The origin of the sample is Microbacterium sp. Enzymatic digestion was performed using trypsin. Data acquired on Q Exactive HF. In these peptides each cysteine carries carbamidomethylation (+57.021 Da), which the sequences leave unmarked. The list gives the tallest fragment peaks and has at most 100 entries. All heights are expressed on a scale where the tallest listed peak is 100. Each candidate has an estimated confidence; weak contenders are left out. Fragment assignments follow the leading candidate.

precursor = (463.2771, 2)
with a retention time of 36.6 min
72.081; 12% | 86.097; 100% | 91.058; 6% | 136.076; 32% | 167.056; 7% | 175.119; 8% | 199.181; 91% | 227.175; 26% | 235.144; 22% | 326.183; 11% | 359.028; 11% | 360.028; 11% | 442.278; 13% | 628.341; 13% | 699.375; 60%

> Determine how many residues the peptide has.
Peptide length = 9 residues.

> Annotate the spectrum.
ion	m/z
y1	175.119
y4	442.278
y6	628.341
y7	699.375
b2	227.175
y3-17	326.183
a2	199.181
imm. V	72.081
imm. L/I	86.097

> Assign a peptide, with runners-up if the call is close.
LIAGEVPAR
Posterior probability: 99%
Runners-up: none

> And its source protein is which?
General stress protein 17M-like domain-containing protein (NS220_04075, A0A147EZS8, Microbacterium testaceum), residues 35 to 43 (not unique: other genes encoding it, 6).

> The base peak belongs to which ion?
The annotation at m/z 86.097 is imm. L/I, which stands for the immonium ion of leucine or isoleucine.

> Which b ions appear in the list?
b2.